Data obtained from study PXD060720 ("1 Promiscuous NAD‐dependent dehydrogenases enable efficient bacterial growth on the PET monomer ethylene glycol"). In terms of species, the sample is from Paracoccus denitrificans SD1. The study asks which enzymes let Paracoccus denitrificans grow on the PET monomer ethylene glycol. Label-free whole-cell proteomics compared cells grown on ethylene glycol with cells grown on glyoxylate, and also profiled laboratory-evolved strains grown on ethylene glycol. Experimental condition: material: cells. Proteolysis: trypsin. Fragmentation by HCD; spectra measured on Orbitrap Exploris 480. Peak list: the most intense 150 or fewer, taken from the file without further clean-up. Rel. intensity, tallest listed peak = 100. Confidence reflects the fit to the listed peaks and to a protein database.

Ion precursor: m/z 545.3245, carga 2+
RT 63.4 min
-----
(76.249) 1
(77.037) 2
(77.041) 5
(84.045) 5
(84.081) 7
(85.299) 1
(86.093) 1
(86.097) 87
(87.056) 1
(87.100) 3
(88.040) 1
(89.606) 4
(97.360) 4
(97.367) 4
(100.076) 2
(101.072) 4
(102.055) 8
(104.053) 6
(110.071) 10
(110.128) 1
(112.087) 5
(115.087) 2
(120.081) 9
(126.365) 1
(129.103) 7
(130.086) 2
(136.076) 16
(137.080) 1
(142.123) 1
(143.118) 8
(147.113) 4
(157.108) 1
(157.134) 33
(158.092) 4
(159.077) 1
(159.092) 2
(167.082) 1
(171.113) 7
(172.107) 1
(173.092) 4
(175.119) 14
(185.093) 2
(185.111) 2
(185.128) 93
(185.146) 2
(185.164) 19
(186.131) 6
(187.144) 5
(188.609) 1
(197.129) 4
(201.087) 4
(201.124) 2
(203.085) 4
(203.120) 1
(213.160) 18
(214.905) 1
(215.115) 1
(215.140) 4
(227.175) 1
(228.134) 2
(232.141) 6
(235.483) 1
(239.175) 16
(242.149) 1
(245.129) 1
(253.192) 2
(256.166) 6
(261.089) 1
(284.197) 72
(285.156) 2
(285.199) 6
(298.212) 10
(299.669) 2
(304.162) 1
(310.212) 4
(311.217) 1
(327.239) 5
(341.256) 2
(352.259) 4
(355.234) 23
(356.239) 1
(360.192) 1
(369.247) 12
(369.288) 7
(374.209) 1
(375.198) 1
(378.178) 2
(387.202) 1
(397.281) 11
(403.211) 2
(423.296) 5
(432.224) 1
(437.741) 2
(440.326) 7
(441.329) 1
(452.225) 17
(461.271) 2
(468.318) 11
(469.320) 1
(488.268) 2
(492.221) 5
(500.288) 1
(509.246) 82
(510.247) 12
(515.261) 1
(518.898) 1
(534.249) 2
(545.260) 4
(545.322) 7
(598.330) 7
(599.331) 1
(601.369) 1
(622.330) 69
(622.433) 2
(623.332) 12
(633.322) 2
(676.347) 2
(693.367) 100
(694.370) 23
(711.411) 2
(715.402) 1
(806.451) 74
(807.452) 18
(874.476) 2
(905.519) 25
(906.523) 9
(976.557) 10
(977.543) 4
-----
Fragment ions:
y(1) +R: 175.12
y(2) +G: 232.14
y(4) +GY: 452.23
y(5) +G: 509.25
y(6) +I: 622.33
y(7) +A: 693.37
y(8) +L: 806.45
y(9) +V: 905.52
y(10) +A: 976.56
b(2) +LA: 185.13
b(3) +V: 284.20
b(4) +L: 397.28
b(5) +A: 468.32
y(1)-H2O: 157.11
y(1)-NH3: 158.09
y(2)-NH3: 215.12
y(3)-NH3: 378.18
y(5)-NH3: 492.22
y(7)-NH3: 676.35
a(2): 157.13
a(4): 369.29
a(5): 440.33
p^2: 545.32
int AV-CO: 143.12
int AV: 171.11
int VL-CO: 185.16
int VL: 213.16
int IGG: 228.13
int AIG: 242.15
int LAI: 298.21
int AVLA: 355.23
imm L/I: 86.10
imm R-NH3: 112.09
imm Y: 136.08
imm L/I 13C: 87.10
imm Y 13C: 137.08
b(2) 13C: 186.13
b(3) 13C: 285.20
int AVLA 13C: 356.24
a(5) 13C: 441.33
b(5) 13C: 469.32
y(5) 13C: 510.25
y(6) 13C: 623.33
y(7) 13C: 694.37
y(8) 13C: 807.45
y(9) 13C: 906.52
What it could be: {"LAVLAIGGYGR": 0.99}
Chemical formula: C50H84N14O13
Share of listed intensity explained: 80%
Bonds covered: 9 of 10
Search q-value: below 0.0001
Protein: Bifunctional uridylyltransferase/uridylyl-removing enzyme (glnD, A1B928)
Position in protein: 113-123
Species: Paracoccus denitrificans